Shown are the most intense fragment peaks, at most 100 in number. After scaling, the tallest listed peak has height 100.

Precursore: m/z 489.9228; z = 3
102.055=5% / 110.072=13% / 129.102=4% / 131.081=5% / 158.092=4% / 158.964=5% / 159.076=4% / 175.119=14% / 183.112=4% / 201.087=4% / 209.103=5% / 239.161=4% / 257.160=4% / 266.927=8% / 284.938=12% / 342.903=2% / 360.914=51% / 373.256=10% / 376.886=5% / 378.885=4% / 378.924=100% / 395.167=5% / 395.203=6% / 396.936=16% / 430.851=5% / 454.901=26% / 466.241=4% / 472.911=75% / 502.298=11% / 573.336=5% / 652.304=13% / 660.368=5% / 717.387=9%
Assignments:
m/z 102.06: E immonium
m/z 110.07: H immonium
m/z 131.08: a1
m/z 158.09: y1-NH3
m/z 159.08: b1
m/z 175.12: y1
m/z 257.16: y2-NH3
m/z 373.26: y3
m/z 395.17: int(HAGE)
m/z 395.20: b3
m/z 466.24: b4
m/z 502.30: y4
m/z 573.34: y5
m/z 652.30: b6
m/z 660.37: y6
m/z 717.39: y7
ID: [Carbamidomethyl]-TVHAGEVGSAEVVR (leaning, 70%) or TVH[Carbamidomethyl]AGEVGSAEVVR (doubtful, 20%)
From protein: Adenosine deaminase (Ada, Q920P6)

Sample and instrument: Sampled organism(s): Rattus norvegicus. Digestion of the proteins employed trypsin.